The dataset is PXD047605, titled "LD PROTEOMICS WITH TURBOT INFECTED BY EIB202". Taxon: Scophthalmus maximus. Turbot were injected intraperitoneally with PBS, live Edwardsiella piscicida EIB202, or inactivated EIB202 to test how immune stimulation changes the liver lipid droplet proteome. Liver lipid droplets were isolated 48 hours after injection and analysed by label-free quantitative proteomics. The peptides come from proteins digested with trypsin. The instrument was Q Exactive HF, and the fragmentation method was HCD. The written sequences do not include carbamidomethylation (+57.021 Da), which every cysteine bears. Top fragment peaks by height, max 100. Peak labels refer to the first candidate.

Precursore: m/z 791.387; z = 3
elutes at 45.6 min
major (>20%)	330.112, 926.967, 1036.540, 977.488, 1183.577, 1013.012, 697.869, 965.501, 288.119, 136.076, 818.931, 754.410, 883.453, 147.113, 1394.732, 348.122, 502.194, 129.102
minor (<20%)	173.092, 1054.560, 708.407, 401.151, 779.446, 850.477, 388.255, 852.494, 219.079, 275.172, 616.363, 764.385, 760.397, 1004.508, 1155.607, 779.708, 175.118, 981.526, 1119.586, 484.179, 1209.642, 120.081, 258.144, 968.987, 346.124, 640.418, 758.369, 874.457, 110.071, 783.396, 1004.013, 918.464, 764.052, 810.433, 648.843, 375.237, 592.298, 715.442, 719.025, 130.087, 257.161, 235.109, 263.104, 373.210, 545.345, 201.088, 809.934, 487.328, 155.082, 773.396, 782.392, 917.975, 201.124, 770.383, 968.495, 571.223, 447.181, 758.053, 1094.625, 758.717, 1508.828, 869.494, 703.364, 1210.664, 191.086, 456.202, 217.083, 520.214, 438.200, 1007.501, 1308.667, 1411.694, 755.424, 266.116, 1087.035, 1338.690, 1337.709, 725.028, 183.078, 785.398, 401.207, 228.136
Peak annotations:
147.113  y1 +K
275.172  y2 +Q
388.255  y3 +L
487.328  y4 +V
616.363  y5 +E
715.442  y6 +V
852.494  y7 +H
981.526  y8 +E
1094.625  y9 +L
1209.642  y10 +D
1337.709  y11 +Q
1394.732  y12 +G
697.869  y12^2
754.410  y13^2 +L
818.931  y14^2 +E
883.453  y15^2 +E
926.967  y16^2 +S
977.488  y17^2 +T
1013.012  y18^2 +A
201.088  b2 +EA
348.122  b3 +M(+15.99)
520.214  b5 +AT
129.102  y1-18
130.087  y1-17
257.161  y2-18
258.144  y2-17
809.934  y14-18^2
874.457  y15-18^2
917.975  y16-18^2
918.464  y16-17^2
968.495  y17-18^2
968.987  y17-17^2
1004.013  y18-18^2
1004.508  y18-17^2
183.078  b2-18
330.112  b3-18
401.151  b4-18
502.194  b5-18
173.092  a2
191.086  int. AM(+15.99)-28
217.083  int. SE
219.079  int. AM(+15.99)
346.124  int. SEE
110.071  imm. H
810.433  y14-18^2 13C
Hits:
* EAM(+15.99)ATSEELGQDLEHVEVLQK (prob. 0.90)
Modified residues: oxidation on M3
Elemental formula: C99H162N26O39S
Intensity explained: 56%
Backbone bonds with an ion: 19 of 20
Measured neutral mass: 2371.139 Da
Residues the ladder does not order: E1-A2